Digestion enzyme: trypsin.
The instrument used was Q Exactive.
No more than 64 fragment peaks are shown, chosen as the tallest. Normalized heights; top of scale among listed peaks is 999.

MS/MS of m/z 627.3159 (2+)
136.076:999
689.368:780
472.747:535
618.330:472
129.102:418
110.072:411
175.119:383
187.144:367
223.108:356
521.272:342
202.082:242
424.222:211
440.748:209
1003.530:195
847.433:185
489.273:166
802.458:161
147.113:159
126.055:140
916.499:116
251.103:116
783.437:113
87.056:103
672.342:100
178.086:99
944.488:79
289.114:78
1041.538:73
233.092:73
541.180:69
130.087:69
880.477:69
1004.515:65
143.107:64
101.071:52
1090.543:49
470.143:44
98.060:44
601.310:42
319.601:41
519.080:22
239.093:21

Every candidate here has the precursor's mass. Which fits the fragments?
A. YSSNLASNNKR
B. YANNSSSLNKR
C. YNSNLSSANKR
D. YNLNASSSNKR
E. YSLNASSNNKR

The answer is A.

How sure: 0.99
Fragment ions: 175.119 y1 +R, 618.330 y5, 689.368 y6 +A, 802.458 y7 +L, 916.499 y8 +N, 1003.530 y9 +S, 251.103 b2 +YS, 601.310 y5-17, 672.342 y6-17, 233.092 b2-18, 223.108 a2, 202.082 int SN, 289.114 int SSN, 87.056 immonium N, 136.076 immonium Y